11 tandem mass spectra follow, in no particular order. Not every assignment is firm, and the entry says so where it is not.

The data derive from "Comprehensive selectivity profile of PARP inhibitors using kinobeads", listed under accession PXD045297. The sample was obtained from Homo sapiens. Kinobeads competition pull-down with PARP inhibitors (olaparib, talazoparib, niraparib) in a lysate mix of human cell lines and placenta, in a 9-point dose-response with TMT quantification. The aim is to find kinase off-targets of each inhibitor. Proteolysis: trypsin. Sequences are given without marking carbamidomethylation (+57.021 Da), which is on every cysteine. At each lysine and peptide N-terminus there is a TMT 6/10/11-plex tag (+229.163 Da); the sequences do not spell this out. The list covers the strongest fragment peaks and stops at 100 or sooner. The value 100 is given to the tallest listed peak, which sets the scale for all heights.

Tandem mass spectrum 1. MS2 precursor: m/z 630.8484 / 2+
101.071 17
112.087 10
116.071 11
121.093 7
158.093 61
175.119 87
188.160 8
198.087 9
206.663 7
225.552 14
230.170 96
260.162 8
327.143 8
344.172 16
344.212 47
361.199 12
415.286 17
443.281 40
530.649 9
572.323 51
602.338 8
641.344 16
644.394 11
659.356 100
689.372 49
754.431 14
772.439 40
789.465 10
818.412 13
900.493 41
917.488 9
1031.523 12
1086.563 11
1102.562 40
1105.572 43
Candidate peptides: none found

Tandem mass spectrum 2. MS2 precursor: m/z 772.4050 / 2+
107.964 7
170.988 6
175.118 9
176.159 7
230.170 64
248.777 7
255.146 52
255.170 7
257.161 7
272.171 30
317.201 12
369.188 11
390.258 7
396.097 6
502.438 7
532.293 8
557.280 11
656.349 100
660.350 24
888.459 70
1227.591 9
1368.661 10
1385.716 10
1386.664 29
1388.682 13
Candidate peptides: not identified

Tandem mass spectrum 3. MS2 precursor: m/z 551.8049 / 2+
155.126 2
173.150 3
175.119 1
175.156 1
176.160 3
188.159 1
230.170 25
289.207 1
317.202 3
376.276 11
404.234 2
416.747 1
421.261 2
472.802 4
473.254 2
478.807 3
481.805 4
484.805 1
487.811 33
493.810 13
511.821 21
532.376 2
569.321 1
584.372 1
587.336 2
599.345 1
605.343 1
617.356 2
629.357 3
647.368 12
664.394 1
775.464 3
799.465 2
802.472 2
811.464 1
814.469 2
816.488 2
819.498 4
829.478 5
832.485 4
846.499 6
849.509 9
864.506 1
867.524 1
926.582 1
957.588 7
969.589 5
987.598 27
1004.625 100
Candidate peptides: unknown

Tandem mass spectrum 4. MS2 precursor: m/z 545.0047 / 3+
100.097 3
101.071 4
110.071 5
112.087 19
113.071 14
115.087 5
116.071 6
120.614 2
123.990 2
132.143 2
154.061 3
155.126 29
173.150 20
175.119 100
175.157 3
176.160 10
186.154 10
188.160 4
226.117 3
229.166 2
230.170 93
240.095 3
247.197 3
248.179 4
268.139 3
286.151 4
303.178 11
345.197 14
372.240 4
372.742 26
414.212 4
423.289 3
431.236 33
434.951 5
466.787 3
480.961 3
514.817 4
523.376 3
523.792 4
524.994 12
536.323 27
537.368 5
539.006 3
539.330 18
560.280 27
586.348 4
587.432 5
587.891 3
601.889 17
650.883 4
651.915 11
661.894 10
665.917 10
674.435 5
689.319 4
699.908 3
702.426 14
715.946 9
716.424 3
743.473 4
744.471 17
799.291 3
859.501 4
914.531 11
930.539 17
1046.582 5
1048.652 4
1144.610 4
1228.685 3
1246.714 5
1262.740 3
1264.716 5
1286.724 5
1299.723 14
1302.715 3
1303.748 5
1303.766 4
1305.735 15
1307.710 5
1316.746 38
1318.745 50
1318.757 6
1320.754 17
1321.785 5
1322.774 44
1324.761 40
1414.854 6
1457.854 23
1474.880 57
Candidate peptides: {"KKEEQQR": 0.95}
Formula: C62[13C]12H128N17[15N]3O20 | Precursor mass error: -0.3 ppm | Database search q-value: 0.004
Fragment ions:
101.071: immonium Q
112.087: immonium R-NH3
175.119: y1
230.170: tag ion
286.151: y2-NH3
303.178: y2
414.212: y3-NH3
431.236: y3
523.792: y6^2
537.368: b3^2
539.006: p-H2O^3
539.330: p-NH3^3
560.280: y4
587.432: b1
601.889: b4^2
665.917: b5^2
689.319: y5
1046.582: y6

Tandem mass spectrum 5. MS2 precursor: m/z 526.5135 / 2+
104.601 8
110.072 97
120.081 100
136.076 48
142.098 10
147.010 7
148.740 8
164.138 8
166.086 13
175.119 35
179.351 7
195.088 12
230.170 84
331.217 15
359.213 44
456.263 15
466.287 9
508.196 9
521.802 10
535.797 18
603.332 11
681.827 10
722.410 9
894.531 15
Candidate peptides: none found

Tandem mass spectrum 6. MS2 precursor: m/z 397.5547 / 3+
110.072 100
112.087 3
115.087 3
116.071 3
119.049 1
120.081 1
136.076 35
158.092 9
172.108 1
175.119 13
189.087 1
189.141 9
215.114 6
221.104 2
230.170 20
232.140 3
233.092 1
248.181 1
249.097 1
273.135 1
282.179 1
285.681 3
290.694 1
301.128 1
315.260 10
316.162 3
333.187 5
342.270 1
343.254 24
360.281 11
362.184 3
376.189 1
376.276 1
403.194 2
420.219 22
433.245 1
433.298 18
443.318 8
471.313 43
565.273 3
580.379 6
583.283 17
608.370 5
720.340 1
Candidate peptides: {"LQHYSTGR": 0.98}
Formula: C49[13C]4H84N15[15N]O15 | Precursor mass error: +1.4 ppm | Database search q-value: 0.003
Fragment ions:
110.072: immonium H
112.087: immonium R-NH3
136.076: immonium Y
158.092: y1-NH3
175.119: y1
189.087: ST internal
215.114: y2-NH3
230.170: tag ion
232.140: y2
273.135: HY-CO internal
301.128: HY internal
315.260: a1
316.162: y3-NH3
333.187: y3
343.254: b1
403.194: y4-NH3
420.219: y4
443.318: a2
471.313: b2
565.273: y5-H2O
580.379: a3
583.283: y5
608.370: b3
720.340: y6

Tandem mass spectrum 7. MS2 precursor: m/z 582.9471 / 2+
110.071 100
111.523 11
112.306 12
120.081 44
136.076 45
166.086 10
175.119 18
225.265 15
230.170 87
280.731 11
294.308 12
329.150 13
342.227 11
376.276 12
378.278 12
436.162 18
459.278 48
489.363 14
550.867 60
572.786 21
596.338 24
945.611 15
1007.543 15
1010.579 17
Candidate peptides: no confident match

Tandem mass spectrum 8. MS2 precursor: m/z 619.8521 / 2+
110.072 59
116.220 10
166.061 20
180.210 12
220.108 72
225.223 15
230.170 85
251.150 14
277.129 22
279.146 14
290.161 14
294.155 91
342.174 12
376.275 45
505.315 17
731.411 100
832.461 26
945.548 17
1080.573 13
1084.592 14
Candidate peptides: none found

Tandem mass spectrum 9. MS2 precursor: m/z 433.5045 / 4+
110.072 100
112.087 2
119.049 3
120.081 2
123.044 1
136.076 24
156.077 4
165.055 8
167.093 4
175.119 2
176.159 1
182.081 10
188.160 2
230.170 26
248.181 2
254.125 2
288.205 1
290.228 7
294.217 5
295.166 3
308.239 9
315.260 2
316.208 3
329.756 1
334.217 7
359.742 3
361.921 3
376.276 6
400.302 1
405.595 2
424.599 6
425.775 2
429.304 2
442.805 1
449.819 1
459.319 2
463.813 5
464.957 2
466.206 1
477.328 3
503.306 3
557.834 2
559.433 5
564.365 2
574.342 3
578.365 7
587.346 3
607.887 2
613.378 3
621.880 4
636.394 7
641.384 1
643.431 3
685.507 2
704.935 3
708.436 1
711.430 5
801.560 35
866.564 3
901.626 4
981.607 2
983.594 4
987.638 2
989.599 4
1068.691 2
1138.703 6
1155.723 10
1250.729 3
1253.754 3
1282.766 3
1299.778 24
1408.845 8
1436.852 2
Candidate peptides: unknown

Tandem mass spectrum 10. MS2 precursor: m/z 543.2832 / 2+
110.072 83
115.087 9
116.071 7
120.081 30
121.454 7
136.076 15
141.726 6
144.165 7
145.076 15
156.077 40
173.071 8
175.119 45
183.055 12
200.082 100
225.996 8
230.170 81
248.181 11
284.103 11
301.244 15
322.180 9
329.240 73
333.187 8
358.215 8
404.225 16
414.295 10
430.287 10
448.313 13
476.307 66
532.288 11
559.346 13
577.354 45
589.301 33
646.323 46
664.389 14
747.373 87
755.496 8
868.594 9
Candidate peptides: no reliable match

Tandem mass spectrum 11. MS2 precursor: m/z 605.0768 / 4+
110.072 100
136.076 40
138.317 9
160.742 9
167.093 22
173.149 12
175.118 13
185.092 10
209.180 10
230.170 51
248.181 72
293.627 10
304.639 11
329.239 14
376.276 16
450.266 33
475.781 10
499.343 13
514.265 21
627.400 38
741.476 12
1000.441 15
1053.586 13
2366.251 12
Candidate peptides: not identified